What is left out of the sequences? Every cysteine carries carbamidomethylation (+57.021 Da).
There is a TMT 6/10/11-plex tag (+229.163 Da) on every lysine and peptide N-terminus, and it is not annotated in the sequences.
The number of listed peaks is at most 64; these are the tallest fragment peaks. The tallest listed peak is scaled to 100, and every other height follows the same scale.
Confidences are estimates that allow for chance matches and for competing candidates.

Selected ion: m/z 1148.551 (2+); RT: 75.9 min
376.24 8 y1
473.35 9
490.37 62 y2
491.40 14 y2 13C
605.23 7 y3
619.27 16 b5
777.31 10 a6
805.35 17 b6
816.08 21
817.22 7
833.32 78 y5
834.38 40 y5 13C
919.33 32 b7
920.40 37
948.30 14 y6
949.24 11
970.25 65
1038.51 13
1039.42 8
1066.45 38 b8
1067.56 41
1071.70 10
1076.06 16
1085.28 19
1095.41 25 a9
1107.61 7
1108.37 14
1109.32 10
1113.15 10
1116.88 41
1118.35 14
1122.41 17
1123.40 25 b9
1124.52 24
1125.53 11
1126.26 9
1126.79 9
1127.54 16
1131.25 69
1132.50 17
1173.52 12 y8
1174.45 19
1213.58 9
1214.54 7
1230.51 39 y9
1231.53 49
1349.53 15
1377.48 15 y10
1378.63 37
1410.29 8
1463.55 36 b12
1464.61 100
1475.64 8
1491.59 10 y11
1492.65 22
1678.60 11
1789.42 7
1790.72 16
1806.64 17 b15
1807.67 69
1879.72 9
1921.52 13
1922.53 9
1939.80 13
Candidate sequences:
  STGGSWNFGPQDNNDNK (prob. 99%)
Formula: C92[13C]8H148N26[15N]2O34 | Monoisotopic mass: 2295.0922 Da | Species: Mus musculus | Measured neutral mass: 2295.087 Da | Order not fixed by the main ion series: S1-S5, P10-Q11

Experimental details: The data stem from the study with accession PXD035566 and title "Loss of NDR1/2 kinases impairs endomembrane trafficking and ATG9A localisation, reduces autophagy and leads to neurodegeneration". This one is from Mus musculus. Conditions of this sample: strain: C57BL/6J background; material: hippocampus; time: postnatal day 20; extract: total proteome (phospho-enrichment flow-through), high-pH reversed-phase fraction; tmt mix: 5 control and 5 Ndr1/2 double knockout hippocampi; fraction: high-pH fraction 4. Protease: trypsin. Fragmentation: CID; instrument: Orbitrap Eclipse. Fragment tolerance: 0.5 m/z.